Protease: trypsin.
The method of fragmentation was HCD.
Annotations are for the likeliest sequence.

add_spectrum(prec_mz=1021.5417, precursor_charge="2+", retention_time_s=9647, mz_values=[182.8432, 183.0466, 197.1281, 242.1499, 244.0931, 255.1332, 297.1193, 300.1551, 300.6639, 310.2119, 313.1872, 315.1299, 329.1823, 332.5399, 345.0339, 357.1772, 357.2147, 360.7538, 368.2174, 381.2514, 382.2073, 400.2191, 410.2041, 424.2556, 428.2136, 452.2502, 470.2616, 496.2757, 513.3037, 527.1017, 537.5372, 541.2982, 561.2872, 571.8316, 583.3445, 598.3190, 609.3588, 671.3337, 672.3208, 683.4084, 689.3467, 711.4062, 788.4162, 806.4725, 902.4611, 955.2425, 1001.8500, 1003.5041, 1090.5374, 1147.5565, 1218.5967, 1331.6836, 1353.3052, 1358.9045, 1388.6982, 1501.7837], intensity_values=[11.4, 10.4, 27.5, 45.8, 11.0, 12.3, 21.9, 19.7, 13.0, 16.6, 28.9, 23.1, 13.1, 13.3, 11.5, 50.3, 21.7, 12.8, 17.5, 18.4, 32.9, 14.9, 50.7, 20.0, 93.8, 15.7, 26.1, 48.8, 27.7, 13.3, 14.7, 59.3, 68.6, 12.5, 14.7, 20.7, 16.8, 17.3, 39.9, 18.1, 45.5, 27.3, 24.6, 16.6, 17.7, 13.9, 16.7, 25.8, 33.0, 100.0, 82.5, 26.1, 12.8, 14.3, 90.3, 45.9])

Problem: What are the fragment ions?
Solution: y_5 = 561.29, y_6 +Q = 689.35, y_7 +V = 788.42, y_8 +N = 902.46, y_9 +T = 1003.50, y_10 +S = 1090.54, y_11 +G = 1147.56, y_12 +A = 1218.60, y_13 +L = 1331.68, y_14 +G = 1388.70, y_15 +L = 1501.78, b_3 +AGL = 242.15, b_4 +A = 313.19, b_5 +D = 428.21, b_6 +I = 541.30, b_8 +LG = 711.41, y_3-H2O = 357.21, y_6-H2O = 671.33, y_6-NH3 = 672.32, b_5-H2O = 410.20, b_9-H2O = 806.47, a_5 = 400.22, a_6 = 513.30, a_8 = 683.41, int. QGE-H2O = 297.12, int. LAD = 300.16, int. QGE = 315.13, int. LAGS = 329.18, int. GLAD = 357.18

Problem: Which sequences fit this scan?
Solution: AGLADILGLAGSTNVQGEEVK
Est. probability: 99%
Not ruled out: none